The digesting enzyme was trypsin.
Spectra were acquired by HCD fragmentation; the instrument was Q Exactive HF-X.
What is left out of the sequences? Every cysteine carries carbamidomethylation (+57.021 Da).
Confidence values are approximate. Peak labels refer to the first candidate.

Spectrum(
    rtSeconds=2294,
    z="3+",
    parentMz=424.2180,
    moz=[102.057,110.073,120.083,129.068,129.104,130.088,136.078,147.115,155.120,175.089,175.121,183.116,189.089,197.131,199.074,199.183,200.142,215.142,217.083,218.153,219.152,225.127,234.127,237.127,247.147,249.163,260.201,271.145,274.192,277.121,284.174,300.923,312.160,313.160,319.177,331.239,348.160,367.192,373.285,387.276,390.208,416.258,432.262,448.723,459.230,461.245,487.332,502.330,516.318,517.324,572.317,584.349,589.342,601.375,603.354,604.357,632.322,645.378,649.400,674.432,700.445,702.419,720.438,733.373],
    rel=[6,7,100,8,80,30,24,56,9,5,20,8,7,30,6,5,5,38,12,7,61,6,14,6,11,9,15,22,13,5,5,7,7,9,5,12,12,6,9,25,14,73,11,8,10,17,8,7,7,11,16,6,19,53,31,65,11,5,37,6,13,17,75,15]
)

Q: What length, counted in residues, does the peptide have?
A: It has 10 residues.

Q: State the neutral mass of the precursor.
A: In daltons, 1269.632, from (m/z − 1.00728) × 3.

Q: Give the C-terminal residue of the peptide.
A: Lysine, K.

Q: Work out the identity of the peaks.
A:
- y1+ +K, 147.115
- y2+ +H, 284.174
- y5+ +ANY, 632.322
- y6+ +T, 733.373
- y6++, 367.192
- y7++ +Y, 448.723
- y1-H2O+, 129.104
- y1-NH3+, 130.088
- a2+, 234.127
- immonium H, 110.073
- immonium F, 120.083
- immonium Y, 136.078

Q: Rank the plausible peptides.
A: NFLYTANYHK (confident, 99%)
Probable co-eluting peptide: KAFELIK (2+, m/z 424.77): b2+ 200.142, y2+ 260.201, y3+ 373.285, y4+ 502.330, b5+ 589.342, y5+ 649.400, y6+ 720.438